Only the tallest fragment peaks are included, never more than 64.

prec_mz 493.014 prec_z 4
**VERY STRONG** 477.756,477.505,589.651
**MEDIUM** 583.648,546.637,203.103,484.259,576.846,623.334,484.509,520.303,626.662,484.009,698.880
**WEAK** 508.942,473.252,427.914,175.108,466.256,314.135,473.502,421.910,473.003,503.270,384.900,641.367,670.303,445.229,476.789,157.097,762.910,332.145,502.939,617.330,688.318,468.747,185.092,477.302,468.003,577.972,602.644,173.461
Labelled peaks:
m/z 476.79: y8^2
m/z 520.30: y9^2
m/z 576.85: y10^2
m/z 384.90: y10^3
m/z 641.37: y11^2
m/z 427.91: y11^3
m/z 698.88: y12^2
m/z 466.26: y12^3
m/z 762.91: y13^2
m/z 508.94: y13^3
m/z 546.64: y14^3
m/z 589.65: y15^3
m/z 623.33: y16^3
m/z 203.10: b2
m/z 332.15: b3
m/z 445.23: b4
m/z 688.32: b6
m/z 185.09: b2-H2O
m/z 314.14: b3-H2O
m/z 670.30: b6-H2O
m/z 175.11: a2
ID: TTELQDELSHLRSQIAK
Confidence in the match: 0.99
Alternatives: n/a
Mods: none | Chemical formula: C83H141N25O30 | Calculated monoisotopic mass: 1968.0276 Da | Matched intensity: 37% | Bond coverage: 9 of 16 | Taxon: Mus musculus | Neutral mass: 1968.027 Da | Order not shown by the fragments: H10-K17

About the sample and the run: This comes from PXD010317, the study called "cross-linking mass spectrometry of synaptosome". Biological source: Mus musculus. Recorded for this sample: run type: fraction series; strain: C57BL/6; material: hippocampus; extract: synaptosome fraction; treatment: DSSO cross-linking; fraction: SCX fraction 18. The proteins were cleaved with trypsin. Instrument = LTQ Orbitrap Elite; fragmentation = CID.